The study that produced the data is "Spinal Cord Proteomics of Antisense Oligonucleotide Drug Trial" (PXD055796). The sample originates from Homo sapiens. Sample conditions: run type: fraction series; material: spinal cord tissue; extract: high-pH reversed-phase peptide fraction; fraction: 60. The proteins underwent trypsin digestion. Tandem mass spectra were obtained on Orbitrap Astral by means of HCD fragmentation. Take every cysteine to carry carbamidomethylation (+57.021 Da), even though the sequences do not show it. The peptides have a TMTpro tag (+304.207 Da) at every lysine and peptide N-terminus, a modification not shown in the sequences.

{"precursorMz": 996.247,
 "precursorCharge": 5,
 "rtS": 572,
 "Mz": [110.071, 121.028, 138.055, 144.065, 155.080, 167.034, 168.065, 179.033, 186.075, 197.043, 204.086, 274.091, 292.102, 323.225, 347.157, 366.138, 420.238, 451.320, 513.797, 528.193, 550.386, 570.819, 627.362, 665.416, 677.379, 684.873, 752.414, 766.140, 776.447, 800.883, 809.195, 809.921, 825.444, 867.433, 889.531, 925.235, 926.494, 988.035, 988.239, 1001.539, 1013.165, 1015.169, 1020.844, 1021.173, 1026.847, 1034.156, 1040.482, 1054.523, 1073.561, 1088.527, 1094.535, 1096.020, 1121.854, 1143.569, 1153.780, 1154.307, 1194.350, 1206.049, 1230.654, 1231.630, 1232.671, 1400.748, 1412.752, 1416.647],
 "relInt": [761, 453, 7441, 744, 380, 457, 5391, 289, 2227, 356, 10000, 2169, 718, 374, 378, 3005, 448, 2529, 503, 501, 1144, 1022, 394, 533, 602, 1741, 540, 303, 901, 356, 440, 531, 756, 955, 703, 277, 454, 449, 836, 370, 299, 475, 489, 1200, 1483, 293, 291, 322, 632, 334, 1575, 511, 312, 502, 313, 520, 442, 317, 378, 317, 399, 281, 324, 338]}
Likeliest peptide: DGSIVIHNLDYSDNGTFTCDVK carrying about 1899 Da of N-glycan of unsettled composition, highly likely, 90%
Annotated peaks: 204.09 is ox HexNAc; 138.06 is ox HexNAc fragment; 168.07 is ox HexNAc-2H2O; 366.14 is ox HexHexNAc; 451.32 is y(1); 186.08 is ox HexNAc-H2O; 684.87 is b(10)²⁺; 1094.54 is Y1³⁺; 1026.85 is Y0³⁺; 550.39 is y(2); 570.82 is b(8)²⁺; 867.43 is b(13)²⁺; 776.45 is b(5); 110.07 is imm(H); 825.44 is y(4); 144.07 is ox HexNAc fragment; 889.53 is b(6); 1073.56 is y(6); 677.38 is b(4); 665.42 is y(3); 809.92 is b(12)²⁺; 513.80 is b(7)²⁺; 528.19 is ox Hex2HexNAc; 926.49 is y(5); 420.24 is b(1); 627.36 is b(9)²⁺; 1231.63 is y(8)